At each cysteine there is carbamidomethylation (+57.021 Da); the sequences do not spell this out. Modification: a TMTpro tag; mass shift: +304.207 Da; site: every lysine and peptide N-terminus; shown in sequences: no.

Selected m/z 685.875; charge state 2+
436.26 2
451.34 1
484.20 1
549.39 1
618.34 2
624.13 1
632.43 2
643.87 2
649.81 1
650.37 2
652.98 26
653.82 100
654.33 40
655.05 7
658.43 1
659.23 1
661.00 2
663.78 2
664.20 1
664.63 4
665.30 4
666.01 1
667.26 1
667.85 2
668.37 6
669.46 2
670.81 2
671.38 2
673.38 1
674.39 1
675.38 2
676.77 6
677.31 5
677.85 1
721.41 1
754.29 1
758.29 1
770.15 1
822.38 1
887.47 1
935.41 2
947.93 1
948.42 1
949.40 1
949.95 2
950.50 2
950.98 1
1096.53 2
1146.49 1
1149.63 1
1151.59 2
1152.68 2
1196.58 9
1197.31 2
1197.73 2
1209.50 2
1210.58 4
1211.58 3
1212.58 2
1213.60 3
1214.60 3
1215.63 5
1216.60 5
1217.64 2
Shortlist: {"MITAM[Oxidation]NTIR": 0.90}
Formula: C51[13C]7H104N14[15N]2O17S2 | Backbone bonds with an ion: 2 of 8 | Protein: Kelch-like ECH-associated protein 1 (KEAP1, Q14145) | Order taken from the database: I2-I8
Explained peaks: 436.26 (b1); 676.77 (precursor-H2O++); 935.41 (y8); 1196.58 (b8)

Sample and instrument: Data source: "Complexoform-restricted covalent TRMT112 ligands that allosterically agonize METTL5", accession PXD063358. The sample originates from Homo sapiens. Sample details: strain: Ramos; material: cells; extract: streptavidin enrichment of probe-labelled proteins (protein-directed ABPP); method: TMT multiplex, MS3, Orbitrap; multiplexed conditions: DMSO or competitors FWG-1A, FWG-1B, FWG-2A, FWG-2B (50 µM, 3 h) followed by alkyne probes FWG-3A, FWG-3B, FWG-4A, FWG-4B (10 µM, 1 h); fraction: 10. The enzyme used for digestion was trypsin. How were the ions fragmented? By CID. The fragment scans are low resolution (about ±0.5 m/z).